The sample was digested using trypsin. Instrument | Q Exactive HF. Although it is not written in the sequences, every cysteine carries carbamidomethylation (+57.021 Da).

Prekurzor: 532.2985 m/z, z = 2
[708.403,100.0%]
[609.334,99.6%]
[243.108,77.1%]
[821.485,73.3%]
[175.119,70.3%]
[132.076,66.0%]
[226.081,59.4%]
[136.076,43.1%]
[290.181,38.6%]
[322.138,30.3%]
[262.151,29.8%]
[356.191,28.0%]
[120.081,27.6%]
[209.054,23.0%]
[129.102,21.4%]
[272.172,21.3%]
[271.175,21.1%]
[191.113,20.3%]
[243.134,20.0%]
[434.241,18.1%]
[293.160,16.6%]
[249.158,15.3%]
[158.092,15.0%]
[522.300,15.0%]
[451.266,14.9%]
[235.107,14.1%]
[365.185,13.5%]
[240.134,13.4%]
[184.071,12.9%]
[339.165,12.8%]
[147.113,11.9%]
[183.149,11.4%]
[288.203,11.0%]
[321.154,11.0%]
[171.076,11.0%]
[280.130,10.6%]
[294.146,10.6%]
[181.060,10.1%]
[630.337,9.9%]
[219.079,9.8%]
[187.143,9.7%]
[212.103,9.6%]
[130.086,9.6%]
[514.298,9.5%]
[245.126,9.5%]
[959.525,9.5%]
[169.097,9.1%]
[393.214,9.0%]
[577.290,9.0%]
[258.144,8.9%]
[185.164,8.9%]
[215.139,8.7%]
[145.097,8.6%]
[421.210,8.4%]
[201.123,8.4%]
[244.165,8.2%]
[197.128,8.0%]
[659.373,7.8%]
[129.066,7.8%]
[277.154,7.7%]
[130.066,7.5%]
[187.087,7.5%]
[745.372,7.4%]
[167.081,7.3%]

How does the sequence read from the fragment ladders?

With a charge of 2+, the precursor at m/z 532.2985 amounts to 1062.582 Da as a neutral molecule.

Beginning at water plus a proton (19.018), read the y ions from the C-terminus:
y1 175.119: +156.101 = R
y2 288.203: +113.084 = L/I
y3 451.266: +163.063 = Y
y4 522.300: +71.034 = A
y5 609.334: +87.034 = S
y6 708.403: +99.069 = V
y7 821.485: +113.082 = L/I
Remainder from the last y ion to MH+: 242.10 = possibly N + Q (order not shown)

In the b series, reading runs from the N-terminus and begins at a proton (1.007):
b2 243.108: +242.101 = possibly N + Q (order not shown)
b3 356.191: +113.083 = L/I

What the steps support is [242.101]LVSAYLR; they leave the rest open. Mass does not tell L from I, so L stands for either.

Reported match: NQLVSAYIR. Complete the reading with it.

NQ weighs 242.102, for the gap of 242.101.
Total: 1062.582 Da calculated, 1062.582 Da from the precursor.

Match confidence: 0.99
Matched peaks:
y6	708.403
y5	609.334
b2	243.108
y7	821.485
y1	175.119
b2-NH3	226.081
immonium Y	136.076
int SAY	322.138
b3	356.191
y2-NH3	271.175
y3-NH3	434.241
int YI-CO	249.158
y1-NH3	158.092
y4	522.300
y3	451.266
int AY	235.107
int VSA-H2O	240.134
b3-NH3	339.165
y2	288.203
int VSA	258.144
int VSAY	421.210
int YI	277.154